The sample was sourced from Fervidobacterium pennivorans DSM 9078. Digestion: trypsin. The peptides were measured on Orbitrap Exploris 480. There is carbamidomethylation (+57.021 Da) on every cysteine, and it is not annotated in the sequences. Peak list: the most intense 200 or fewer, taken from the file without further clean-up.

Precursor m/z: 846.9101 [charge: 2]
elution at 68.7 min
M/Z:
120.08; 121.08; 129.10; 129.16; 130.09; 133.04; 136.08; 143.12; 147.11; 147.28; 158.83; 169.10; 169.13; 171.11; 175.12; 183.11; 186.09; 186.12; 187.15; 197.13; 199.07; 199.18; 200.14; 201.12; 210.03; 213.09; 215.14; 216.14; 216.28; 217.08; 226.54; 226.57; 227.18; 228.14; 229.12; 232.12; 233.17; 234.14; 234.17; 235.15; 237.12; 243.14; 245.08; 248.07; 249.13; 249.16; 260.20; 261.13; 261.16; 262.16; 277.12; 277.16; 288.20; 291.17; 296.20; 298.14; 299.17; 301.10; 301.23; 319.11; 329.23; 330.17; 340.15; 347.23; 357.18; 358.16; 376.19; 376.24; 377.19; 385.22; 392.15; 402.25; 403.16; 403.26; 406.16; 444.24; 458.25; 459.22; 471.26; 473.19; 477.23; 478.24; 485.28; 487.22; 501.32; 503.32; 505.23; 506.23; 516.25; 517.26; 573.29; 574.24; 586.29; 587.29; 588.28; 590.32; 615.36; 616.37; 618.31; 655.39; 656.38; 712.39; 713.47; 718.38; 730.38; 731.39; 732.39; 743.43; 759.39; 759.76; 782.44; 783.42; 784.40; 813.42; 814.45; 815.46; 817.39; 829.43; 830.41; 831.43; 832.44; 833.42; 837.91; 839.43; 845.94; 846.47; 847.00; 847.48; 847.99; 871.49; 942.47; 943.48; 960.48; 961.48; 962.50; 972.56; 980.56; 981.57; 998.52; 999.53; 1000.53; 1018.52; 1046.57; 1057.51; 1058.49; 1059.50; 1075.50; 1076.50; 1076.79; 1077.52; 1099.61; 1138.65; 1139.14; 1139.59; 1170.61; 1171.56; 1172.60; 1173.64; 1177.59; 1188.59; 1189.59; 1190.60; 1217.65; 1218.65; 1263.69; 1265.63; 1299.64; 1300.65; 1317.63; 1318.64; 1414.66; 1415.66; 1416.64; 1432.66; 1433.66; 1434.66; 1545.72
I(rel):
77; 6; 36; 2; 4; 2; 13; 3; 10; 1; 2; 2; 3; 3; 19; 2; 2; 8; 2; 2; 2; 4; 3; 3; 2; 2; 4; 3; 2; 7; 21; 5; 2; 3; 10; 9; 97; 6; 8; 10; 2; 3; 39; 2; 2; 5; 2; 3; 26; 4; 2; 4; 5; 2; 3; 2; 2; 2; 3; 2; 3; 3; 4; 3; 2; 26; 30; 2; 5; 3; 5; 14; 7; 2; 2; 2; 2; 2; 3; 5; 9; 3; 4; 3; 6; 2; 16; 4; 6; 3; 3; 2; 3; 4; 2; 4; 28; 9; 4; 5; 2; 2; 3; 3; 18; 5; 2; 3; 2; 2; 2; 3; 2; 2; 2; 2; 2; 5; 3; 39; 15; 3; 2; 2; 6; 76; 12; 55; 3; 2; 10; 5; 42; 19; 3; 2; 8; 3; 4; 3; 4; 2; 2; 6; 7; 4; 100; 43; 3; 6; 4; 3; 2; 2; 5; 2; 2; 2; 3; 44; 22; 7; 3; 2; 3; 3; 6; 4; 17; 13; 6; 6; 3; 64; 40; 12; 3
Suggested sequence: FIDELDETDNVNLR (99%)
Formula: C72H113N19O28; Mass error: +3.2 ppm; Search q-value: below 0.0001; Source protein: Cobalamin binding protein (Ferpe_1994, H9UEU9); Measured neutral mass: 1691.806 Da; Termini: one end was not made by the enzyme
Fragment annotation: 120.08 imm. F, 121.08 imm. F iso1, 175.12 y(1), 199.07 internal-TD-H2O, 201.12 internal-ID-CO, 215.14 internal-EL-CO, 217.08 internal-TD, 229.12 internal-ID, 233.17 a(2), 234.17 a(2) iso1, 243.14 internal-EL, 245.08 internal-DE, 261.16 b(2), 262.16 b(2) iso1, 288.20 y(2), 340.15 internal-IDE-H2O, 358.16 internal-IDE, 376.19 b(3), 377.19 b(3) iso1, 385.22 y(3)-NH3, 402.25 y(3), 477.23 a(4), 478.24 a(4) iso1, 487.22 b(4)-H2O, 501.32 y(4), 505.23 b(4), 586.29 y(10)-NH3 2+, 615.36 y(5), 616.37 y(5) iso1, 730.38 y(6), 731.39 y(6) iso1, 732.39 y(6) iso2, 813.42 y(7)-H2O, 831.43 y(7), 832.44 y(7) iso1, 837.91 precursor-H2O 2+, 942.47 y(8)-H2O, 943.48 y(8)-H2O iso1, 960.48 y(8), 961.48 y(8) iso1, 1075.50 y(9), 1076.50 y(9) iso1, 1171.56 y(10)-NH3, 1188.59 y(10), 1189.59 y(10) iso1, 1190.60 y(10) iso2, 1317.63 y(11), 1318.64 y(11) iso1, 1414.66 y(12)-H2O, 1415.66 y(12)-H2O iso1, 1432.66 y(12), 1433.66 y(12) iso1, 1434.66 y(12) iso2